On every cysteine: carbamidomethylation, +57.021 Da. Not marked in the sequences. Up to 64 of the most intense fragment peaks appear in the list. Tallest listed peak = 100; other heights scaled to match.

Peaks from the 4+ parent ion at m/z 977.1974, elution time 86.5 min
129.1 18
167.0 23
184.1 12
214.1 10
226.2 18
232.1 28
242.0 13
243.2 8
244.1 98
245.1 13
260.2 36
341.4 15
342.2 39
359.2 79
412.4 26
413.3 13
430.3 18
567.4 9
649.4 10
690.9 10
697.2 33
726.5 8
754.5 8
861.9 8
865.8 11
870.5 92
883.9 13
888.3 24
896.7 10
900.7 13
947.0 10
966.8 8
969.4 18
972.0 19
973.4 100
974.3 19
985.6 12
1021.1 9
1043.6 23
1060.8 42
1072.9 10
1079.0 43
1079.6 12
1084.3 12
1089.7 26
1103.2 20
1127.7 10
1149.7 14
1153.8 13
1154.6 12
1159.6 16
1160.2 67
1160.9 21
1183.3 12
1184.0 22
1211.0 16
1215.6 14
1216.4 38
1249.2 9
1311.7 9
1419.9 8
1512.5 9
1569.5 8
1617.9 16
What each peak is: y2 (244.1); y3 or b3 (359.2); y32+++ (1216.4); b2 (260.2); y12++ (697.2); a2 (232.1); y1-H2O (129.1); y2-H2O (226.2); b4 (430.3); b2-H2O (242.0); y31+++ or b31+++ (1183.3); y13++ (754.5)
Putative peptide: QMVAPNSPQWFNTGLHWAYGIDGPSQGHFYCDPK
Confidence: high, 90%
Elemental formula: C178H245N47O50S2; Calculated mass: 3904.7515 Da; Mass error: +2.3 ppm; Explained intensity: 28%; Backbone bonds with an ion: 5 of 33; Order not shown by the fragments: Q1-M2, V3-A4, P5-I21, G23-D32, P33-K34

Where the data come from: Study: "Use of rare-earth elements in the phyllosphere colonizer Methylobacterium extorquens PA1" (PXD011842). Organism of origin: Methylorubrum extorquens PA1. Experimental condition: strain: PA1; material: bacterial cells. Proteolysis: trypsin. Acquired on Orbitrap Fusion with HCD. Fragments were measured at unit resolution, so match them within 0.5 m/z.